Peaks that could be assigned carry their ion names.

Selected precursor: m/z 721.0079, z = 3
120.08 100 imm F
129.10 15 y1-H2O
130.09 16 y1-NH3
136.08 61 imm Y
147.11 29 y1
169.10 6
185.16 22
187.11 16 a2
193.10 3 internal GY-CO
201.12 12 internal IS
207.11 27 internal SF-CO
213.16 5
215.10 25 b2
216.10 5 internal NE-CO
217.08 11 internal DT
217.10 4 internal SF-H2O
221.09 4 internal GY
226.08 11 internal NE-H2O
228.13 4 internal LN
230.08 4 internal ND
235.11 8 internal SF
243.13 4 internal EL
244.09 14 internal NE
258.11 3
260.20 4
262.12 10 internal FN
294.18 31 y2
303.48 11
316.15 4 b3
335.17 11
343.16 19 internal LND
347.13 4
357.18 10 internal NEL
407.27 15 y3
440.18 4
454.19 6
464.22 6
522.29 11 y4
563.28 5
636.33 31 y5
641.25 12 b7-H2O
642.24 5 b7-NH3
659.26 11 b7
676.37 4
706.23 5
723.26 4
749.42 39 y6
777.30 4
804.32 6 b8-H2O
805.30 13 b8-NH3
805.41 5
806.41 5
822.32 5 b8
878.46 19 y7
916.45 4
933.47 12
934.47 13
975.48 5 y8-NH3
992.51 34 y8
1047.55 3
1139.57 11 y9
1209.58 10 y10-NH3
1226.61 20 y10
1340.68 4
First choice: VDTDGNGYISFNELNDLFK
ID confidence: 0.99
Modified residues: none | Calculated monoisotopic mass: 2160.0011 Da | Intensity explained: 82% | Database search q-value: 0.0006 | Protein: Plastin-2 (LCP1, P13796) | Location: 21-39 | Measured neutral mass: 2160.002 Da

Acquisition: The sample is from Homo sapiens. Digest: trypsin. What were the spectra measured on? Q Exactive HF.